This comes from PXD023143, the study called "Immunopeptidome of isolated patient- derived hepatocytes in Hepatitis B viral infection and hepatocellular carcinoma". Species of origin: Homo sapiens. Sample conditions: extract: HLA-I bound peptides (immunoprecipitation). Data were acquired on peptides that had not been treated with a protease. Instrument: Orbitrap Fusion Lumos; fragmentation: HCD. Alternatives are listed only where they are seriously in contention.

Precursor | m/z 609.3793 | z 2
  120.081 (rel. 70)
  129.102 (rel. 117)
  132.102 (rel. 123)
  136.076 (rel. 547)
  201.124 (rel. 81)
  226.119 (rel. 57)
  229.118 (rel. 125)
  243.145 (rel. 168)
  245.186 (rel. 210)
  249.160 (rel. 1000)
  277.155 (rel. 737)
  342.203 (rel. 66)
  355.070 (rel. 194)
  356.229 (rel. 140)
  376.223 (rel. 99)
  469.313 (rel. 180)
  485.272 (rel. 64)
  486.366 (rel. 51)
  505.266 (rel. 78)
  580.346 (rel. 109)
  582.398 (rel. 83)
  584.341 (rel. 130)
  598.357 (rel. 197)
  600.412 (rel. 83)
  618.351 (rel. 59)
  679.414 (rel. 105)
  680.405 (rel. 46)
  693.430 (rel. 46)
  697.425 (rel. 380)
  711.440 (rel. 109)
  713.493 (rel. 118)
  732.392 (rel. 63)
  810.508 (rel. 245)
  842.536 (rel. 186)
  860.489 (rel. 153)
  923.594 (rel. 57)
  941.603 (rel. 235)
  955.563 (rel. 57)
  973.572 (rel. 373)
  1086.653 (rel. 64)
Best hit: YLVEINKILL
Conf.: 0.99
Not ruled out: nothing close
Precursor mass error: +0.8 ppm
Cleavages seen: 8 of 9
Protein's organism: Homo sapiens
Neutral mass: 1216.744 Da
Residues the ladder does not order: Y1-L2
Peak identities:
ion	m/z
y1	132.102
immonium Y	136.076
internal VE-CO	201.124
internal VE	229.118
internal NK	243.145
y2	245.186
a2	249.160
b2	277.155
internal LVE	342.203
internal INK	356.229
b3	376.223
internal INKI	469.313
internal EINK	485.272
y4	486.366
b4	505.266
y5	600.412
b5	618.351
y6	713.493
b6	732.392
y7	842.536
b7	860.489
y8-H2O	923.594
y8	941.603
b8-H2O	955.563
b8	973.572
b9	1086.653